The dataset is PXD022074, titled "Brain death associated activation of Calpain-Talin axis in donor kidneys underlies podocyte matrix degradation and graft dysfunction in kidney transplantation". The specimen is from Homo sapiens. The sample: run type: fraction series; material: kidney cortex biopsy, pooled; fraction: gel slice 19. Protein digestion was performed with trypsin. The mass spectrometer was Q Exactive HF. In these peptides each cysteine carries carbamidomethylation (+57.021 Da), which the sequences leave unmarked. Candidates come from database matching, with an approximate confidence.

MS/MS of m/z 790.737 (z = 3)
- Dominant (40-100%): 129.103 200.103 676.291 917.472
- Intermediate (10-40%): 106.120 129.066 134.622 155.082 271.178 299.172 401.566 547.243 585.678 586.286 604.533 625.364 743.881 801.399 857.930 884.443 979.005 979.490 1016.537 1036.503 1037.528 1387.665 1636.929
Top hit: GAAVDGGKLDVGNAEVKLEEENR
How sure: 99%
Alternatives: none found
Modifications: none
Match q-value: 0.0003
Protein match: B-cell receptor-associated protein 31 (BCAP31, P51572)
Location: 160-182
Species: Homo sapiens
Stretches of unproven order: G1-A2, G6-K8, G12-E15, K17-L18, E20-R23
Ion assignments: b2 (129.066), b3 (200.103), a4 (271.178), b4 (299.172), y4 (547.243), y5 (676.291), y13^2 (743.881), y14^2 (801.399), y15^2 (857.930), b10 (884.443), y7 (917.472), y18^2 (979.005), y8 (1016.537), y19^2 (1036.503), y12 (1387.665)